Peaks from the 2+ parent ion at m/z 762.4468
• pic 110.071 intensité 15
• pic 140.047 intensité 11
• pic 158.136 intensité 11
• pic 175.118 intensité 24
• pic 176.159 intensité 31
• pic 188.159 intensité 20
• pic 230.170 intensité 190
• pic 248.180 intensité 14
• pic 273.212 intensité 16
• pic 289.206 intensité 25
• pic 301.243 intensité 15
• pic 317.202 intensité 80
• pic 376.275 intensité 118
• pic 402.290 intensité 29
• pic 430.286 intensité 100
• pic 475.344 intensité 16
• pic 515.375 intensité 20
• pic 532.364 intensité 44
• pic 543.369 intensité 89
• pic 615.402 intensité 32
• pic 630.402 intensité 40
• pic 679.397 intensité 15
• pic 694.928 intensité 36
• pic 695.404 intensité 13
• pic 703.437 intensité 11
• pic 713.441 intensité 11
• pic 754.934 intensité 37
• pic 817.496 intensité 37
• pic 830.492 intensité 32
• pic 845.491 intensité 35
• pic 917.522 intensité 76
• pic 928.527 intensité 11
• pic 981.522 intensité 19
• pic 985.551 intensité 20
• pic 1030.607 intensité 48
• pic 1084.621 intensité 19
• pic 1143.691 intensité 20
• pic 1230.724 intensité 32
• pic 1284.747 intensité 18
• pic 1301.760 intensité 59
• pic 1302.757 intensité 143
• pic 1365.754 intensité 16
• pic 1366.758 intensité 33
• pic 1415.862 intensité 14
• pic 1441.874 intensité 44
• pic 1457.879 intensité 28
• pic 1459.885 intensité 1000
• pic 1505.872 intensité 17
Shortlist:
  [+229.1629]-SLLSTNM[+15.9949]GVK[+229.1629]: 0.99
Monoisotopic mass: 1522.8795 Da; Error: -0.3 ppm; Share of listed intensity explained: 40%; Protein's organism: Nematostella vectensis
Matched peaks:
cleaved tag 230.170
y1 376.275
b2 430.286
b3 543.369
b1 317.202
y7-CH4SO 917.522
y8-CH4SO 1030.607
y3 532.364
b4 630.402
a6 817.496
b6 845.491
y4-CH4SO 615.402
y6-CH4SO 830.492
a2 402.290
a1 289.206
y9-CH4SO 1143.691
b8-CH4SO 985.551
a3 515.375
y7 981.522
b9-CH4SO 1084.621
y2 475.344
y4 679.397
b7-CH4SO 928.527
b5-H2O 713.441

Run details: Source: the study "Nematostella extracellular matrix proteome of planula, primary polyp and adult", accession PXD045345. Sample: Nematostella vectensis. The sample: material: decellularized mesoglea (extracellular matrix). The protease used was trypsin. MS instrument: Q Exactive.